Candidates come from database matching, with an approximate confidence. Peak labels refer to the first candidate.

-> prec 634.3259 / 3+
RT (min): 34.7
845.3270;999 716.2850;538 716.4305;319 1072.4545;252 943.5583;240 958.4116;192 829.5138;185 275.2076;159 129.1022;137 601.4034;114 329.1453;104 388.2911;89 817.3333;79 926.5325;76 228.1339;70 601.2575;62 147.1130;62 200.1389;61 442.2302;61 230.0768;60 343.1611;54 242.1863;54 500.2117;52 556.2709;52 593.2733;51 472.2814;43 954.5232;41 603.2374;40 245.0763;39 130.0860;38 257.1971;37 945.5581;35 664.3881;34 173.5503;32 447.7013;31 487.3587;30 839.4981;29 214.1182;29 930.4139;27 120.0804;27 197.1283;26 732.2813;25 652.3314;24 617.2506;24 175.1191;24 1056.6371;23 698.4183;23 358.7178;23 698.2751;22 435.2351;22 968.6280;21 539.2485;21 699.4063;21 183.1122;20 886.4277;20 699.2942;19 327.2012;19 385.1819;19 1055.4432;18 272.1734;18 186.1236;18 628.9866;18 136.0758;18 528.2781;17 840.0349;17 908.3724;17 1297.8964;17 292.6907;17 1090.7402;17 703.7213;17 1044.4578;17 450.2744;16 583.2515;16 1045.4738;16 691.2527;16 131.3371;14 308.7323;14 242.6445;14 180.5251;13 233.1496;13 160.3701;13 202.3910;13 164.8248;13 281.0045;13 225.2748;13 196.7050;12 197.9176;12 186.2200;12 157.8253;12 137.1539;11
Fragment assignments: 147.1130 [y1 +K], 275.2076 [y2 +K], 388.2911 [y3 +I], 487.3587 [y4 +V], 601.4034 [y5 +N], 716.4305 [y6 +D], 358.7178 [y6²⁺], 829.5138 [y7 +I], 943.5583 [y8 +N], 472.2814 [y8²⁺], 1056.6371 [y9 +L], 385.1819 [b3 +[Acetyl]-ADR], 500.2117 [b4 +D], 601.2575 [b5 +T], 716.2850 [b6 +D], 845.3270 [b7 +E], 958.4116 [b8 +L], 1072.4545 [b9 +N], 593.2733 [b10²⁺ +I], 129.1022 [y1-H2O], 130.0860 [y1-NH3], 257.1971 [y2-H2O], 292.6907 [y5-NH3²⁺], 698.4183 [y6-H2O], 699.4063 [y6-NH3], 926.5325 [y8-NH3], 583.2515 [b5-H2O], 698.2751 [b6-H2O], 699.2942 [b12-NH3²⁺], 817.3333 [a7], 930.4139 [a8], 1044.4578 [a9], 186.1236 [int NV-CO], 200.1389 [int LN-CO], 214.1182 [int NV], 228.1339 [int LN], 230.0768 [int DN], 242.1863 [int IK], 245.0763 [int DE], 327.2012 [int NVI], 329.1453 [int DNV], 343.1611 [int NID], 442.2302 [int IDNV]
Putative IDs: {"[Acetyl]-ADRDTDELNIDNVIKK": 0.99}
Elemental formula: C79H133N23O31
Calculated mass: 1899.9538 Da
Intensity explained: 83%
Bond coverage: 13 of 15
Measured neutral mass: 1899.956 Da

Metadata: enzyme=trypsin. Source instrument: Orbitrap Fusion.